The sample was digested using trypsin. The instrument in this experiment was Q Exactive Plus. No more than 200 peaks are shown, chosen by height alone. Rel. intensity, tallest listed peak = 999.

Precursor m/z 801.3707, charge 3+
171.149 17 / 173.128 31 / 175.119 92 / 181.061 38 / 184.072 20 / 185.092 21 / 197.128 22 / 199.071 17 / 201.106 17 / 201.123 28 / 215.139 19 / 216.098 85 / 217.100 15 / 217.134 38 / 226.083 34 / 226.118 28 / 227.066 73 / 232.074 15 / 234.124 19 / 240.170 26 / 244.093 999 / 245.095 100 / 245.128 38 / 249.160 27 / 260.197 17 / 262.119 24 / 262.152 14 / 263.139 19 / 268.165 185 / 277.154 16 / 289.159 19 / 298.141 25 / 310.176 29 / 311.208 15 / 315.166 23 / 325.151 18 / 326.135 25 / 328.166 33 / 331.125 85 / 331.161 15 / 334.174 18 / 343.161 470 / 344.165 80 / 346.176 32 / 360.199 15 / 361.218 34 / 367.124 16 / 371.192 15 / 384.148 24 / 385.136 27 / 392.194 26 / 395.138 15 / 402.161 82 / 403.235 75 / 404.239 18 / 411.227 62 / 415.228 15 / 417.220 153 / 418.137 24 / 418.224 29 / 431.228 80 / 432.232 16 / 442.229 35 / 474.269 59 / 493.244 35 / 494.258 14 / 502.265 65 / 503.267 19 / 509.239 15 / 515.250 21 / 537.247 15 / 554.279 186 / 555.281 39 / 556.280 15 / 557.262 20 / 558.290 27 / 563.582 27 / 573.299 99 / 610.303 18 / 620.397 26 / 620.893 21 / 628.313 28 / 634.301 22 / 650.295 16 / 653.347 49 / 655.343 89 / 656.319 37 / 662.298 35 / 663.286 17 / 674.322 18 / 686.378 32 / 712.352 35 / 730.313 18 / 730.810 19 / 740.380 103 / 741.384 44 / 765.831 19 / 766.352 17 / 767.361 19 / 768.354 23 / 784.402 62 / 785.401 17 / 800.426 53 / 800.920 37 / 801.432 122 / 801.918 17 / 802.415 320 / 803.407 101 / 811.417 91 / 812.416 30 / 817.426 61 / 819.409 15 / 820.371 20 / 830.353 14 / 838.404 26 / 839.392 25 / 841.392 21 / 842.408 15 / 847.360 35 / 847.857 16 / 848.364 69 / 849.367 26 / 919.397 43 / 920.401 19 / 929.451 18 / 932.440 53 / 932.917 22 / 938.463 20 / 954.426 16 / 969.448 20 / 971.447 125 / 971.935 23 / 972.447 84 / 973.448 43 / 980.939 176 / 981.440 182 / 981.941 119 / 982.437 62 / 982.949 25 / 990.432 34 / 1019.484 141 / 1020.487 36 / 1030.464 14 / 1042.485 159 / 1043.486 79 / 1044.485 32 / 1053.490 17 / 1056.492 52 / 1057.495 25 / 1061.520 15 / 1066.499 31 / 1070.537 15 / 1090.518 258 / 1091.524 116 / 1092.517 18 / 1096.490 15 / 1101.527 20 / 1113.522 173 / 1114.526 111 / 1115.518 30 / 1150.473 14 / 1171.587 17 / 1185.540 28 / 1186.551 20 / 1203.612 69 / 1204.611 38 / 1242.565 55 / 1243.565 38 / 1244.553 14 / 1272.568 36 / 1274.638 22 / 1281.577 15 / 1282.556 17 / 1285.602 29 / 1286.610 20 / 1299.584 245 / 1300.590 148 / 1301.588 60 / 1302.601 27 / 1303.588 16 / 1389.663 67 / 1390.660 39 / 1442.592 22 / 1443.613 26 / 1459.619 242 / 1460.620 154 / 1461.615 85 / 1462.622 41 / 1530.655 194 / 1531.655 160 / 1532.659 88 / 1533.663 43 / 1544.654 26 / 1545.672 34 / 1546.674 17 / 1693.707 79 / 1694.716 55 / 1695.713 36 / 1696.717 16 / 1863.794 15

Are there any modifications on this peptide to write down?
Yes. Present: carbamidomethylation on C10 and carbamidomethylation on C15.

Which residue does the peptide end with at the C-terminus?
Arginine (R).

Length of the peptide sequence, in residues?
The peptide has 23 residues.

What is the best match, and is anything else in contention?
  DQVVPGLYAC[+57.0215]GEAAC[+57.0215]ASVHGANR, 99%

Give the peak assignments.
b2 = 244.093, b3 = 343.161, y13 = 1299.584, y14 = 1459.619, y15 = 1530.655, y5 = 554.279, int(PGL) = 268.165, y19^2+ iso1 = 981.440, y19^2+ = 980.939, y11 = 1113.522, y15 iso1 = 1531.655, y10 = 1042.485, y14 iso1 = 1460.620, y4 = 417.220, y13 iso1 = 1300.590, y9 = 971.447, y19^2+ iso2 = 981.941, y11 iso1 = 1114.526, y7 = 740.380, b2 iso1 = 245.095, y1 = 175.119, y8 = 811.417, y15 iso2 = 1532.659, a2 = 216.098, y14 iso2 = 1461.615, y9 iso1 = 972.447, int(PGLY) = 431.228, b3 iso1 = 344.165, y10 iso1 = 1043.486, y16 = 1693.707, b2-NH3 = 227.066, int(PGLYA) = 502.265, y19^2+ iso3 = 982.437, y13 iso2 = 1301.588, y12 = 1242.565, y16 iso1 = 1694.716, y6 = 653.347, y7 iso1 = 741.384, y15 iso3 = 1533.663, y9 iso2 = 973.448, y14 iso3 = 1462.622, y5 iso1 = 555.281, y12 iso1 = 1243.565, y16 iso2 = 1695.713, int(PGLYAC[+57.0215]) = 662.298, y16^2+ = 847.360, b4 = 442.229, b2-H2O = 226.083, y10 iso2 = 1044.485, y8 iso1 = 812.416, y4 iso1 = 418.224, y13 iso3 = 1302.601, int(LY-CO) = 249.160, b3-NH3 = 326.135, int(AC[+57.0215]GE) = 418.137, a3 = 315.166, y19-H2O^2+ = 971.935, y14-NH3 = 1442.592, int(VP) = 197.128, y11^2+ = 557.262, y15^2+ = 765.831, y14^2+ iso1 = 730.810, y2 = 289.159, int(PGLYA) iso1 = 503.267, y14^2+ = 730.313, int(GLY) = 334.174, b3-H2O = 325.151, y13-NH3 = 1282.556, y9-NH3 = 954.426, y16 iso3 = 1696.717, y16^2+ iso1 = 847.857, y13^2+ = 650.295, int(LY) = 277.154, int(PGLY) iso1 = 432.232, y3 = 360.199, y11-NH3 = 1096.490, int(AC[+57.0215]) = 232.074, y13-H2O = 1281.577, a2 iso1 = 217.100, int(YAC[+57.0215]) = 395.138, y5-NH3 = 537.247, y5 iso2 = 556.280

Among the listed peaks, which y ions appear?
y1, y2, y3, y4, y5, y6, y7, y8, y9, y10, y11, y12, y13, y14, y15, y16 and y19.